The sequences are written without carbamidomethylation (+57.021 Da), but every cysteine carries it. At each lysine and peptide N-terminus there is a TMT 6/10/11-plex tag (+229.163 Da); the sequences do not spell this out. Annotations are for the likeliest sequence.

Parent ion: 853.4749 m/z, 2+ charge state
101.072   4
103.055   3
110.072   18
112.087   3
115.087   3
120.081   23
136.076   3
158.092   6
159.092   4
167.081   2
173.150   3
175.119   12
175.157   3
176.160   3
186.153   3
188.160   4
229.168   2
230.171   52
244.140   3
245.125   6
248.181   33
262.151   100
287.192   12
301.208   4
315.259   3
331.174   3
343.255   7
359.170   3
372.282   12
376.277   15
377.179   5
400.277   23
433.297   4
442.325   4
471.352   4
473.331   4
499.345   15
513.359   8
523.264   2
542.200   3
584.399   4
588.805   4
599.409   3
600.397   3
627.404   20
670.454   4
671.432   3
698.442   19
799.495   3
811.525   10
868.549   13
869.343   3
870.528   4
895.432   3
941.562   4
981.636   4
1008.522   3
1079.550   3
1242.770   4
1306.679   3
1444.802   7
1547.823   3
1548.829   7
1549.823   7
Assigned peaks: 262.151 y2 | 230.171 cleaved tag | 120.081 imm. F | 400.277 b2 | 627.404 b4 | 698.442 b5 | 499.345 b3 | 868.549 b7 | 372.282 a2 | 175.119 y1 | 287.192 b1 | 811.525 b6 | 1444.802 b12 | 158.092 y1-NH3 | 245.125 y2-NH3 | 377.179 y3 | 981.636 b8 | 471.352 a3 | 101.072 imm. Q | 359.170 y3-H2O | 895.432 y8 | 599.409 a4 | 1008.522 y9 | 1306.679 y12 | 112.087 imm. R-NH3 | 244.140 y2-H2O | 1079.550 y10
Peptide call: GLVQALGLSNFN(+0.98)SR (very strong, 99%)
Mods: deamidation on N12
Formula: C72[13C]4H125N20[15N]O23
Error: -0.5 ppm
Explained intensity: 66%
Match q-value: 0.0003
Protein: Aldo-keto reductase family 1 member A1 (AKR1A1, P14550)
Residues: 154-167
Taxon: Homo sapiens
Measured neutral mass: 1704.935 Da
Residues the ladder does not order: S9-F11

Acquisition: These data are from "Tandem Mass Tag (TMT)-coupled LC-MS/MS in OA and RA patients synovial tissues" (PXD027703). Sample origin: Homo sapiens. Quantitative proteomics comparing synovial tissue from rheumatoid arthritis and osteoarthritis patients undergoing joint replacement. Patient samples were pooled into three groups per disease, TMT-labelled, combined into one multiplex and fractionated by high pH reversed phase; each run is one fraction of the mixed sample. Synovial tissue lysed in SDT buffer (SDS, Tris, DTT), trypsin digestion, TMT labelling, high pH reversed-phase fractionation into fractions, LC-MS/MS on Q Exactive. The protein sample was treated with trypsin for digestion. Acquisition: HCD on Q Exactive.